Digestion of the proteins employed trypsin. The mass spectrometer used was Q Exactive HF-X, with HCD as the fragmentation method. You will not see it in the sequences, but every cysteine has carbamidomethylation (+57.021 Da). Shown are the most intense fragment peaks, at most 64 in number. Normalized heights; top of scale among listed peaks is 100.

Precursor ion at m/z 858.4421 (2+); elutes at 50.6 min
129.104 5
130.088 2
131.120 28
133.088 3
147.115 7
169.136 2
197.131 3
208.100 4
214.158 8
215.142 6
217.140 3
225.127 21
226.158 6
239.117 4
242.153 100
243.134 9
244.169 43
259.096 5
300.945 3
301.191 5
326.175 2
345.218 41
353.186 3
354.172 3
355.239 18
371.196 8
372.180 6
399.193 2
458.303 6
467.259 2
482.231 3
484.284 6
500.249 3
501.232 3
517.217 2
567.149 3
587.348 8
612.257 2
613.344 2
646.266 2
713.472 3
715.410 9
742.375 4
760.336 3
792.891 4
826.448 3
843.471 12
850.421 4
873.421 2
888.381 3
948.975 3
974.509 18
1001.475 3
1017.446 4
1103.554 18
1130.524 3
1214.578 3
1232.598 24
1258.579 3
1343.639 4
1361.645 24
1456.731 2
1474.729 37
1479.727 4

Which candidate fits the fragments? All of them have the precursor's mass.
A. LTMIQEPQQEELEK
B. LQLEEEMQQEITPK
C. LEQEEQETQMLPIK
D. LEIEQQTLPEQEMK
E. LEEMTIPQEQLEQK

It is B, LQLEEEMQQEITPK.

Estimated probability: 99%
Peak labels: 242.15 = b(2); 244.17 = y(2); 345.22 = y(3); 1474.73 = y(12); 1232.60 = y(10); 1361.65 = y(11); 225.13 = b(2)-17; 974.51 = y(8); 1103.55 = y(9); 355.24 = b(3); 843.47 = y(7); 715.41 = y(6); 214.16 = a(2); 371.20 = int(QLE); 587.35 = y(5); 147.12 = y(1); 372.18 = int(LEE); 215.14 = int(IT); 458.30 = y(4); 484.28 = b(4); 226.16 = y(2)-18; 259.10 = int(EE); 129.10 = y(1)-18; 792.89 = y(13)-18^2+; 1343.64 = y(11)-18; 742.38 = b(6); 826.45 = y(7)-17; 1214.58 = y(10)-18; 354.17 = int(LEE-18); 1001.48 = b(8); 1258.58 = b(10); 197.13 = int(IT-18); 353.19 = int(QLE-18); 130.09 = y(1)-17; 873.42 = b(7); 467.26 = b(4)-17; 1456.73 = y(12)-18; 517.22 = int(EMQQ)